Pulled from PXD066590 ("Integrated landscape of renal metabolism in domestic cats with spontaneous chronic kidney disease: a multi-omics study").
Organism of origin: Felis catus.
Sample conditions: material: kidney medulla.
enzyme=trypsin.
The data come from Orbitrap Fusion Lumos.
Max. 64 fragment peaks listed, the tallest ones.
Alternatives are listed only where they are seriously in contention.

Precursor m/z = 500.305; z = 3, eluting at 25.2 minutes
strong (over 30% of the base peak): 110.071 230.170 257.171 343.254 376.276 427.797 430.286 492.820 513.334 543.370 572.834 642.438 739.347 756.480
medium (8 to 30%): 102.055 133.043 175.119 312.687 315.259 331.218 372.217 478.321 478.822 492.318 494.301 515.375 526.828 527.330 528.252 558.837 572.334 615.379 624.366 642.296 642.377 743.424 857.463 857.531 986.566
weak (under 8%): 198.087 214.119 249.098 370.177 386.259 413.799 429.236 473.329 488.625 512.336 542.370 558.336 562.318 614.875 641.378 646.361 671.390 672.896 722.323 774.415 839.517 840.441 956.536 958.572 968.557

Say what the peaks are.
{"y1": 376.276, "y2": 513.334, "y2^2": 257.171, "y3": 642.377, "y4": 743.424, "y4^2": 372.217, "y5": 857.463, "y5^2": 429.236, "y6": 956.536, "b1": 331.218, "b2": 430.286, "b3": 543.370, "b4": 642.438, "b5": 756.480, "b6": 857.531, "b7": 986.566, "b8^2": 562.318, "y3-H2O": 624.366, "y3-H2O^2": 312.687, "y5-NH3": 840.441, "b6-H2O": 839.517, "b7-H2O": 968.557, "a3": 515.375, "a7": 958.572, "prec-H2O^3": 494.301, "int. VN": 214.119, "immonium E": 102.055, "immonium H": 110.071, "intact tag": 230.170}

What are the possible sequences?
(+229.16)-TVIVNTEHK(+229.16)
Reliability: very high, 99%
Not ruled out: none found